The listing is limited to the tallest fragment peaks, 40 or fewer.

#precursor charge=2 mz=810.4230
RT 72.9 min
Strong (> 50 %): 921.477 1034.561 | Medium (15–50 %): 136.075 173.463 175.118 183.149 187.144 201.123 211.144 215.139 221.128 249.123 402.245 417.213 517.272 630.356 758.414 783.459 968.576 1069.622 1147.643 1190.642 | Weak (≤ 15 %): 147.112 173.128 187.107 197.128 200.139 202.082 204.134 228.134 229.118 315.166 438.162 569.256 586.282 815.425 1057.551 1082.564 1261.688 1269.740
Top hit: GDVSNIIYQIDGGLR
Estimated confidence: 99%
Other contenders: nothing close
Molecular formula: C70H114N20O24; Calculated monoisotopic mass: 1618.8315 Da; Precursor error: -0.0 ppm; Share of listed intensity explained: 55%; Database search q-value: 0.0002; Order not fixed by the main ion series: G1-S4, G12-L14
Interpreted peaks: 1034.561 is y9 | 921.477 is y8 | 136.075 is imm(Y) | 402.245 is y4 | 758.414 is y7 | 175.118 is y1 | 201.123 is int ID-CO | 1147.643 is y10 | 630.356 is y6 | 517.272 is y5 | 228.134 is int NI | 569.256 is b6-NH3 | 200.139 is int NI-CO | 202.082 is int SN | 315.166 is int SNI | 1261.688 is y11 | 586.282 is b6 | 187.107 is int VS | 229.118 is int ID

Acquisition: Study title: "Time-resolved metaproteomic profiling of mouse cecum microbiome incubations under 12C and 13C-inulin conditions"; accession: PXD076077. The peptides result from digestion with trypsin. Measured on Orbitrap Fusion (HCD).